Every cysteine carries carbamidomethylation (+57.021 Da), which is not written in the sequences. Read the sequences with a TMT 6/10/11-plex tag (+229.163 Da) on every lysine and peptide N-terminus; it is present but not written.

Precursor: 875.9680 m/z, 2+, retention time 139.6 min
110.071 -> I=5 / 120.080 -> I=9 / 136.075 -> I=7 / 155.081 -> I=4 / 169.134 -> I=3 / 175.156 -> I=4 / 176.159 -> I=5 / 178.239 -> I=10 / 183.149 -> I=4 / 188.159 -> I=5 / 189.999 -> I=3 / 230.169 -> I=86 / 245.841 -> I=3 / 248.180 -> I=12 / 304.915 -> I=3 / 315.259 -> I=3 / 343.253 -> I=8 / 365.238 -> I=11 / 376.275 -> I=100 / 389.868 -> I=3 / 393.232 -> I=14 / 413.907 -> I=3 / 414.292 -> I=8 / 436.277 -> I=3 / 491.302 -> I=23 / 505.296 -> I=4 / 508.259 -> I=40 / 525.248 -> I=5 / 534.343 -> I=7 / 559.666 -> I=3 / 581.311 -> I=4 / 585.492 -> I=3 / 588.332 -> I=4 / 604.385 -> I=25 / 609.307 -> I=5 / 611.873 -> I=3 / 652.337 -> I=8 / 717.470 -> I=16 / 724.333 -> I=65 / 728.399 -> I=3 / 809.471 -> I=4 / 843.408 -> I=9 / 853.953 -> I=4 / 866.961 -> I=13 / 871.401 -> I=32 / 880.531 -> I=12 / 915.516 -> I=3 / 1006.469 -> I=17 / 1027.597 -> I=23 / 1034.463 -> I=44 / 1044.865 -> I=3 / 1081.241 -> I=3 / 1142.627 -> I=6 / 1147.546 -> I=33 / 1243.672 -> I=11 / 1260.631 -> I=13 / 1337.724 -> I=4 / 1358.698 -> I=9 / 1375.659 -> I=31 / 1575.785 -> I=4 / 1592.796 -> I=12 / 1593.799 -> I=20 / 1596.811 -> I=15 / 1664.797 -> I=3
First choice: YDTDFYILDK
Certainty: 0.99
Competing matches: nothing close
Modified residues: only the fixed ones
Error: -0.9 ppm
Explained intensity: 77%
Bond coverage: 9 of 9
Organism: Felis catus
Measured neutral mass: 1749.921 Da
Order taken from the database: none
Ions assigned: 376.28 [y1]; 491.30 [y2]; 604.39 [y3]; 717.47 [y4]; 880.53 [y5]; 1027.60 [y6]; 1142.63 [y7]; 1243.67 [y8]; 1358.70 [y9]; 393.23 [b1]; 508.26 [b2]; 609.31 [b3]; 724.33 [b4]; 871.40 [b5]; 1034.46 [b6]; 1147.55 [b7]; 1260.63 [b8]; 1375.66 [b9]; 505.30 [y6-H2O++]; 365.24 [a1]; 581.31 [a3]; 843.41 [a5]; 1006.47 [a6]; 866.96 [precursor-H2O++]; 120.08 [immonium F]; 136.08 [immonium Y]; 230.17 [intact tag]

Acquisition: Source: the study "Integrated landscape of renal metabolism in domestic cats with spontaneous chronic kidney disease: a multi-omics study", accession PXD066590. Taxonomy: Felis catus. Sample conditions: material: kidney cortex. Protease used: trypsin. Mass spectrometer used: Orbitrap Fusion Lumos.